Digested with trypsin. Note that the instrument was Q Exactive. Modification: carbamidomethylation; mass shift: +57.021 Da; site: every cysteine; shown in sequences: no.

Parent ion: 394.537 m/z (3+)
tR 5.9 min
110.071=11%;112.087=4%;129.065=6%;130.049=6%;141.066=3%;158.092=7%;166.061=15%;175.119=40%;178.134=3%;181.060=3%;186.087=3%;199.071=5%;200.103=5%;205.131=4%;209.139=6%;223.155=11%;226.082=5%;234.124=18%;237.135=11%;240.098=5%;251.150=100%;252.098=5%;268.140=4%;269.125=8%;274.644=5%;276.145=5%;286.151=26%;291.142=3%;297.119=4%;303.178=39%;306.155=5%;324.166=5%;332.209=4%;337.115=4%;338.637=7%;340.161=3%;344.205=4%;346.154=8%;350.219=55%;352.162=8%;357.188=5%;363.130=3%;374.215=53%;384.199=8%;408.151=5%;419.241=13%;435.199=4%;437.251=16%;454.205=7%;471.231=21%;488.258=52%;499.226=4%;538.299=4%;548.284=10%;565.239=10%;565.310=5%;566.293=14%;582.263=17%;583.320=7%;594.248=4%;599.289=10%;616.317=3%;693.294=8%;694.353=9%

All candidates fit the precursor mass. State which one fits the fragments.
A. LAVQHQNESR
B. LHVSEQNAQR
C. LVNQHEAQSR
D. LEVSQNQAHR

It's B: LHVSEQNAQR.

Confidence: confident
Peak identities: 110.07 -> immonium H | 112.09 -> immonium R-17 | 158.09 -> y1-17 | 175.12 -> y1 | 186.09 -> NA internal | 200.10 -> AQ internal | 209.14 -> HV-28 internal | 223.16 -> a2 | 237.14 -> HV internal | 251.15 -> b2 | 274.64 -> b5-18^2 | 286.15 -> y2-17 | 303.18 -> y2 | 306.16 -> HVS-18 internal | 324.17 -> HVS internal | 332.21 -> b3-18 | 350.22 -> b3 | 357.19 -> y3-17 | 374.22 -> y3 | 419.24 -> b4-18 | 437.25 -> b4 | 471.23 -> y4-17 | 488.26 -> y4 | 538.30 -> a5 | 548.28 -> b5-18 | 566.29 -> b5 | 599.29 -> y5-17 | 616.32 -> y5 | 694.35 -> b6